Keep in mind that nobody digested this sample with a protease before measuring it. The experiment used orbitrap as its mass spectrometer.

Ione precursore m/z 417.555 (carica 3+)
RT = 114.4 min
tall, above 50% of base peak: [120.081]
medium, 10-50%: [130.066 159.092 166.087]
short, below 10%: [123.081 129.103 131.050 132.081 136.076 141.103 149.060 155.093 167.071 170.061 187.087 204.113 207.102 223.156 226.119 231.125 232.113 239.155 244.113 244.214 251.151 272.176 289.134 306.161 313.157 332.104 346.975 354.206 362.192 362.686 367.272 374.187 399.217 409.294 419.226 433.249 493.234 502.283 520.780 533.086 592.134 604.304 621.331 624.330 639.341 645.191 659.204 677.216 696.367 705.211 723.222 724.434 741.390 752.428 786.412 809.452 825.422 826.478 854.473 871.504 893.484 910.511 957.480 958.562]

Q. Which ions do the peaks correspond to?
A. 166.087 is y1, 313.157 is y2, 374.187 is b3, 502.283 is b4, 639.341 is b5, 752.428 is b6, 226.119 is b2-NH3, 621.331 is b5-H2O, 724.434 is a6, 223.156 is internal HL-CO, 251.151 is internal HL, 120.081 is immonium F, 159.092 is immonium W

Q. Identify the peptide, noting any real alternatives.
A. KNMKHLWFF (confidence 99%)

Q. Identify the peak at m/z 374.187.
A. m/z 374.187 is identified as b3, representing the first 3 residues (KNM), charge 1+.